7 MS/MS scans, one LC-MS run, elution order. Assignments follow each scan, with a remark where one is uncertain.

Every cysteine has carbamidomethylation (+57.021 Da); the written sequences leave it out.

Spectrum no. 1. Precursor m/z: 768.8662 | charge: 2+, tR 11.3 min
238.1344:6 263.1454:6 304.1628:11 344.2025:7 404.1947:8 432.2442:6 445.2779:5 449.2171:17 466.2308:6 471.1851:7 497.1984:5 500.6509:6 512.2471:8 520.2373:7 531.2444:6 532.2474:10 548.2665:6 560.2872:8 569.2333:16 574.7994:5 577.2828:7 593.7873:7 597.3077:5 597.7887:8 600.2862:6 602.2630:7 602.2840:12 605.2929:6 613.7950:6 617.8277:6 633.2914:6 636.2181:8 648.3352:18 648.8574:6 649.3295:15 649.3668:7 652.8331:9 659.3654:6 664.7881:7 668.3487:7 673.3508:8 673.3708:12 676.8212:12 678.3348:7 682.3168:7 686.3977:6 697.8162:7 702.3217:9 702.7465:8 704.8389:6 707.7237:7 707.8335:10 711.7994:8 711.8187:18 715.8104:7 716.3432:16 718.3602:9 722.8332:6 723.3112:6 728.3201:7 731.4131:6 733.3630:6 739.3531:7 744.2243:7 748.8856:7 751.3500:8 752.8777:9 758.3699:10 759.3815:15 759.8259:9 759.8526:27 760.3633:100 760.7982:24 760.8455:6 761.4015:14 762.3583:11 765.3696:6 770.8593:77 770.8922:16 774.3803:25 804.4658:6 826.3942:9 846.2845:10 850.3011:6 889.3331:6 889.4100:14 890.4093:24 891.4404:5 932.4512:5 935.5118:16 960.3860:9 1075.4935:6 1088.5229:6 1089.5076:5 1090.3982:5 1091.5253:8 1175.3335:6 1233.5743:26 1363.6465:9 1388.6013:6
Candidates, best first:
#1 RYEPIDDKTDER (prob. 0.90)
Chemical formula: C64H101N19O25
Error: -2.4 ppm
Explained peaks: y2 at 304.1628, b3 at 449.2171, y4 at 520.2373, y10-H2O^2 at 600.2862, y5 at 648.3352, y11-NH3^2 at 682.3168, p-NH3^2 at 760.3633, b6 at 774.3803, b7 at 889.4100, y9 at 1088.5229, b10 at 1233.5743

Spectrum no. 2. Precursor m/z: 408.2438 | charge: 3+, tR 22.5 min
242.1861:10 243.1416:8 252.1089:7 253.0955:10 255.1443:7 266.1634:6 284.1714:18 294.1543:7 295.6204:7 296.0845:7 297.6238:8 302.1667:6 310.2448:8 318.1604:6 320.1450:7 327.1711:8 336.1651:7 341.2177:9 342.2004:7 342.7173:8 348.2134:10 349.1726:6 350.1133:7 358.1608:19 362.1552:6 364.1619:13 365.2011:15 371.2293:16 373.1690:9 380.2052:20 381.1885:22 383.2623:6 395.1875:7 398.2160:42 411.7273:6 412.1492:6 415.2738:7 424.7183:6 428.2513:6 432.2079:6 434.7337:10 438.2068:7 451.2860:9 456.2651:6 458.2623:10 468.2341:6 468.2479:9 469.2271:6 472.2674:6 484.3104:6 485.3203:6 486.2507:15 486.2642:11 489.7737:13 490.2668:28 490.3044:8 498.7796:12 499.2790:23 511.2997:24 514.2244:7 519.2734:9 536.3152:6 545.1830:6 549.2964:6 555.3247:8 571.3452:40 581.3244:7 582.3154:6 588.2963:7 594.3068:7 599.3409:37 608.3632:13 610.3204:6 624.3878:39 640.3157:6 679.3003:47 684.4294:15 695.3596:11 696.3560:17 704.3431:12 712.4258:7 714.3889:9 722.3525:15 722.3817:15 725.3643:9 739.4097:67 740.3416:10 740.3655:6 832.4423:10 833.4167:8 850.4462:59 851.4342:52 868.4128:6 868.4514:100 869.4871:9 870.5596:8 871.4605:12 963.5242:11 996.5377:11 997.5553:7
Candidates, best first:
#1 ILKEDLLNHK (prob. 0.99)
Chemical formula: C55H95N15O16
Error: +1.2 ppm
Explained peaks: LK internal at 242.1861, NH internal at 252.1089, y2-H2O at 266.1634, y2 at 284.1714, LLN internal at 341.2177, DLL internal at 342.2004, EDL internal at 358.1608, LKE internal at 371.2293, y3-H2O at 380.2052, y3-NH3 at 381.1885, y3 at 398.2160, y7^2 at 434.7337, b4 at 484.3104, y8-H2O^2 at 489.7737, y8-NH3^2 at 490.2668, y8^2 at 498.7796, y4 at 511.2997, y9^2 at 555.3247, a5 at 571.3452, b5-H2O at 581.3244, b5-NH3 at 582.3154, b5 at 599.3409, y5 at 624.3878, a6 at 684.4294, b6 at 712.4258, y6-NH3 at 722.3817, y6 at 739.4097, y7-H2O at 850.4462, y7-NH3 at 851.4342, y7 at 868.4514, y8 at 996.5377

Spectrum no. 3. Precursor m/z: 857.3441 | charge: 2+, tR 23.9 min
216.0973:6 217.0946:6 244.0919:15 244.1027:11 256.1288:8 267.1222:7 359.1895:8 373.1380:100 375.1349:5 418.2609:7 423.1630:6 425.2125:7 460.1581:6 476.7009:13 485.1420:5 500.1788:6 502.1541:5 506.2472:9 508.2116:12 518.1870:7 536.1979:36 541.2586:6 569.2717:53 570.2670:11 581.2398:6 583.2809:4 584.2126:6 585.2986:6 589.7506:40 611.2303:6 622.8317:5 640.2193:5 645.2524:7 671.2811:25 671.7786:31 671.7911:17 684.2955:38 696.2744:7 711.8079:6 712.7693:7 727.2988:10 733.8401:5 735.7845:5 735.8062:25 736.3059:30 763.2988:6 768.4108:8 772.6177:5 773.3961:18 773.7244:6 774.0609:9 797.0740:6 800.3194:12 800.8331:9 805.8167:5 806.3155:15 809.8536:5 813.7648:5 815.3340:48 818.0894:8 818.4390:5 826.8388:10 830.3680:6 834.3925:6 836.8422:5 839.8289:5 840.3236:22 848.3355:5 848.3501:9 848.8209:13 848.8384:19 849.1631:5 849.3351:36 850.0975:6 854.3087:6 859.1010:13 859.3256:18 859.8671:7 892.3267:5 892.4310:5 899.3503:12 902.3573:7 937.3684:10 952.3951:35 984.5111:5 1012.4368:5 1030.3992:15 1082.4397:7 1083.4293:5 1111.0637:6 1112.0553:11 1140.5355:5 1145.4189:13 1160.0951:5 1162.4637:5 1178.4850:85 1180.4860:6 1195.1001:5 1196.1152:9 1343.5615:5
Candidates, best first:
#1 NEEYPEHMDGSYSR (prob. 0.99)
Chemical formula: C71H100N20O28S
Error: -0.0 ppm
Explained peaks: a2 at 216.0973, b2 at 244.0919, b3 at 373.1380, y3 at 425.2125, y8^2 at 476.7009, b4-H2O at 518.1870, b4 at 536.1979, y5 at 569.2717, y10-NH3^2 at 581.2398, y10^2 at 589.7506, b11^2 at 645.2524, y11^2 at 671.2811, y11^2 iso1 at 671.7786, y6 at 684.2955, y12-NH3^2 at 727.2988, y12^2 at 735.8062, y12^2 iso1 at 736.3059, y13^2 at 800.3194, y7 at 815.3340, p-H2O^2 at 848.3355, p-NH3^2 at 848.8384, p-NH3^2 iso1 at 849.3351, b7 at 899.3503, y8 at 952.3951, b8 at 1030.3992, b9 at 1145.4189, y10 at 1178.4850

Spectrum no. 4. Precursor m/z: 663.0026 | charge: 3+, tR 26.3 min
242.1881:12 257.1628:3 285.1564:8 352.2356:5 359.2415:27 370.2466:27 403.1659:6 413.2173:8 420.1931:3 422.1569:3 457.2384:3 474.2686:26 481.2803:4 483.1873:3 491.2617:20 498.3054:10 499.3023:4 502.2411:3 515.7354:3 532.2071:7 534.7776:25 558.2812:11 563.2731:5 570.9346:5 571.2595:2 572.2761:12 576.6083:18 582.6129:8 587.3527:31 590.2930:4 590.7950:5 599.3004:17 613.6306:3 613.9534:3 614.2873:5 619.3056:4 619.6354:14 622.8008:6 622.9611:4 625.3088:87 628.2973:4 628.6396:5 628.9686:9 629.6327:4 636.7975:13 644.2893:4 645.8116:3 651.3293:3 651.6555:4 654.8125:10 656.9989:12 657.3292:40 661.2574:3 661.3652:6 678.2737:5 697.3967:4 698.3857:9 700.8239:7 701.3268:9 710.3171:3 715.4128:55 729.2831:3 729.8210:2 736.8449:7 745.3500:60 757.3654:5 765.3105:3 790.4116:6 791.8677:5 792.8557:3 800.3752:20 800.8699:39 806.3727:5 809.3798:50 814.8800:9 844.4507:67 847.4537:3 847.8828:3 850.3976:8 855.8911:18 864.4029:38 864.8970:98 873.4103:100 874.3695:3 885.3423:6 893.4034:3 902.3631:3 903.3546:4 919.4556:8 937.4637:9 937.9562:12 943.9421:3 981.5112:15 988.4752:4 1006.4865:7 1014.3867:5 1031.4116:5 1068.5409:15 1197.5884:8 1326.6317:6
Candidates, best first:
#1 LKQQYEESHEQIDALR (prob. 0.50)
#2 IKQQYEESHEQIDALR (prob. 0.50)
The sequence fits with Ile and with Leu.
Explained peaks under the best match: b2 at 242.1881, KQ internal at 257.1628, b3-H2O at 352.2356, y3 at 359.2415, b3 at 370.2466, YEE internal at 422.1569, y4-NH3 at 457.2384, y4 at 474.2686, b4-NH3 at 481.2803, EESH internal at 483.1873, y8^2 at 491.2617, b4 at 498.3054, y9^2 at 534.7776, b9-H2O^2 at 563.2731, b9^2 at 572.2761, y14^3 at 582.6129, y5 at 587.3527, y10-H2O^2 at 590.2930, y10-H2O^2 iso1 at 590.7950, y10^2 at 599.3004, y15^3 at 625.3088, b10^2 at 636.7975, y11-H2O^2 at 654.8125, p-H2O^3 at 656.9989, p-NH3^3 at 657.3292, b5 at 661.3652, y6-H2O at 697.3967, y6-NH3 at 698.3857, b11^2 at 700.8239, b11^2 iso1 at 701.3268, y6 at 715.4128, y12-NH3^2 at 736.8449, y12^2 at 745.3500, b12^2 at 757.3654, b6 at 790.4116, y13-H2O^2 at 800.3752, y13-NH3^2 at 800.8699, b13-NH3^2 at 806.3727, y13^2 at 809.3798, b13^2 at 814.8800, y7 at 844.4507, b14^2 at 850.3976, y14-H2O^2 at 864.4029, y14-NH3^2 at 864.8970, y14^2 at 873.4103, b7 at 919.4556, y15^2 at 937.4637, y8 at 981.5112, b8-H2O at 988.4752, b8 at 1006.4865, y9 at 1068.5409, y10 at 1197.5884, y11 at 1326.6317

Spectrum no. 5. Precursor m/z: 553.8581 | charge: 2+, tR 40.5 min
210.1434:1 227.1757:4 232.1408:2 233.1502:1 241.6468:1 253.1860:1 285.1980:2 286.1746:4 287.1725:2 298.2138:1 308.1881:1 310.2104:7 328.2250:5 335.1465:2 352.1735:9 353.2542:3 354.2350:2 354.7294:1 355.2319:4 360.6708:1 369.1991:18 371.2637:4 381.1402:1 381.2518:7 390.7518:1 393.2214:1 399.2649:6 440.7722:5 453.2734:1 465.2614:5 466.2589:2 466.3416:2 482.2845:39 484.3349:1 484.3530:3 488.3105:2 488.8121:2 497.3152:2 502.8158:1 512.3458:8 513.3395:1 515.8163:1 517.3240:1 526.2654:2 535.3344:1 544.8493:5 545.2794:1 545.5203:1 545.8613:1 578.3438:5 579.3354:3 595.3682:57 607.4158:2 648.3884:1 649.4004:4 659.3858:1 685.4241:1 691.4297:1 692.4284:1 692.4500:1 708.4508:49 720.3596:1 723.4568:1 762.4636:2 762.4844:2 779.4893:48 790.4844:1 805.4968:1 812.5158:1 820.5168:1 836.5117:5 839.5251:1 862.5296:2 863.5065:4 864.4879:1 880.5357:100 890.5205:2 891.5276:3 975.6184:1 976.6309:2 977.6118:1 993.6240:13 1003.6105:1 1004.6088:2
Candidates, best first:
#1 LLTAIIIHGR (prob. 0.99)
Chemical formula: C51H91N15O12
Error: +4.0 ppm
Explained peaks: b2 at 227.1757, y2 at 232.1408, LTA internal at 286.1746, AII internal at 298.2138, b3-H2O at 310.2104, b3 at 328.2250, y3-NH3 at 352.1735, y6^2 at 354.7294, y3 at 369.1991, a4 at 371.2637, b4-H2O at 381.2518, b4 at 399.2649, y8^2 at 440.7722, y4-NH3 at 465.2614, y4 at 482.2845, a5 at 484.3530, y9-H2O^2 at 488.3105, y9-H2O^2 iso1 at 488.8121, y9^2 at 497.3152, b5 at 512.3458, p-H2O^2 at 544.8493, y5-NH3 at 578.3438, y5 at 595.3682, b6-H2O at 607.4158, y6-NH3 at 691.4297, y6 at 708.4508, y7-NH3 at 762.4636, y7 at 779.4893, y8-H2O at 862.5296, y8-NH3 at 863.5065, y8 at 880.5357, y9-H2O at 975.6184, y9 at 993.6240

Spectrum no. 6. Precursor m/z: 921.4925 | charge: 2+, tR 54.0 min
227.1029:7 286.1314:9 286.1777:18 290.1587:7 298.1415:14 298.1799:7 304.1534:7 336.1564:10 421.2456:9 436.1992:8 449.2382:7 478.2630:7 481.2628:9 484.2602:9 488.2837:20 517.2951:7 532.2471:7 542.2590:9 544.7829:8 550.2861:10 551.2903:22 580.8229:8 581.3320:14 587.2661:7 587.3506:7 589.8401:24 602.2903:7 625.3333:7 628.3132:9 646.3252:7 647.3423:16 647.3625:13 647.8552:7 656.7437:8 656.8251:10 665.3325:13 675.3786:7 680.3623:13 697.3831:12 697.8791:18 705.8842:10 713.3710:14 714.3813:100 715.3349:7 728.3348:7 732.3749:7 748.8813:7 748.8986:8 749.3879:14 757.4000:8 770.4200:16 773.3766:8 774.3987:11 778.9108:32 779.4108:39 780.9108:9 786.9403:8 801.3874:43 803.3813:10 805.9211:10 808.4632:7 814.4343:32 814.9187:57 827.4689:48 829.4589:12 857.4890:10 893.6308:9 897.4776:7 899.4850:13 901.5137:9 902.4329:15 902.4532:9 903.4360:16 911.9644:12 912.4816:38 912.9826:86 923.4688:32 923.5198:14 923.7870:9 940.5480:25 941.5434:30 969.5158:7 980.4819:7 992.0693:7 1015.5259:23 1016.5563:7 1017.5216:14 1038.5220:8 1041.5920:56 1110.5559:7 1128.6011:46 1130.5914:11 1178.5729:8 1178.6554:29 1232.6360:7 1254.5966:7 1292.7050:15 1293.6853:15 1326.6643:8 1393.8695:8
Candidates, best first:
#1 TIAYTNHTLLPEALER (prob. 0.99)
Chemical formula: C82H132N22O26
Error: +1.2 ppm
Explained peaks: PE internal at 227.1029, b3 at 286.1777, PEA internal at 298.1415, AYT internal at 336.1564, a4 at 421.2456, b4 at 449.2382, y4 at 488.2837, b5 at 550.2861, y10-H2O^2 at 580.8229, y10^2 at 589.8401, b6-H2O at 646.3252, y12^2 at 697.3831, y12^2 iso1 at 697.8791, b13^2 at 713.3710, y6 at 714.3813, y13^2 at 778.9108, y13^2 iso1 at 779.4108, b7 at 801.3874, y14-NH3^2 at 805.9211, y14^2 at 814.4343, y7 at 827.4689, b8 at 902.4329, b8 iso1 at 903.4360, p-H2O^2 at 912.4816, p-NH3^2 at 912.9826, y8-NH3 at 923.5198, y8 at 940.5480, b9 at 1015.5259, y9 at 1041.5920, b10 at 1128.6011, y10 at 1178.6554, y11 at 1292.7050

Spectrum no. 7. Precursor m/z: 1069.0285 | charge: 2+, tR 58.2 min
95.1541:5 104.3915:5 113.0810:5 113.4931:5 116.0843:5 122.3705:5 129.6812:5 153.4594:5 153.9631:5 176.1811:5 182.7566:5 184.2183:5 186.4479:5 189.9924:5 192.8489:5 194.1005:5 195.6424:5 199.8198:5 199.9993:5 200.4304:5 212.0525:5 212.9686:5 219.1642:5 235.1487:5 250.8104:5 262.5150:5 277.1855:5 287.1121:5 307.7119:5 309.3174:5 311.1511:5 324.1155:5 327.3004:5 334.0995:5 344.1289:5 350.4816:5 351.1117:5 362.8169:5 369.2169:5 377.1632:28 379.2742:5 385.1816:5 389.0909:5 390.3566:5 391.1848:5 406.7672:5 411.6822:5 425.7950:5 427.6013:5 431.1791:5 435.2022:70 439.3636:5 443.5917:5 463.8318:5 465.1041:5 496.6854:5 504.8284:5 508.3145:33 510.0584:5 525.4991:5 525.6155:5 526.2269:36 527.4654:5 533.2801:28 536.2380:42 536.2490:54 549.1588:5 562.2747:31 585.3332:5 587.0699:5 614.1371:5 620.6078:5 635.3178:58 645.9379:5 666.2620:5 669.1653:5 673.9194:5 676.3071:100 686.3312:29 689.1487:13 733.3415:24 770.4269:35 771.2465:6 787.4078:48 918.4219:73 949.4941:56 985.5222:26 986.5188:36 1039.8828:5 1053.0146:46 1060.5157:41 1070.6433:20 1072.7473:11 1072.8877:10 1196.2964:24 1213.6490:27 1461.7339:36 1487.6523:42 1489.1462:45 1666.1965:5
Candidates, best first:
#1 (-17.03)-QQHAIDTFGIGTHLVTCQK (prob. 0.90)
Chemical formula: C93H145N27O29S
Error: +0.1 ppm
Explained peaks: b3 at 377.1632, y3 at 435.2022, y4 at 536.2490, y5 at 635.3178, b6 at 676.3071, b13-H2O^2 at 686.3312, y17^2 at 949.4941, y8 at 986.5188, p-NH3^2 at 1060.5157, y11 at 1213.6490, y13 at 1461.7339

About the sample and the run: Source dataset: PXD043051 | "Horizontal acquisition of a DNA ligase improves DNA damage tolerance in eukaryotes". The sample was taken from Adineta vaga. Sample conditions: material: whole animal soluble protein extract. Enzyme used for proteolysis: trypsin. For these measurements the instrument was timsTOF Pro.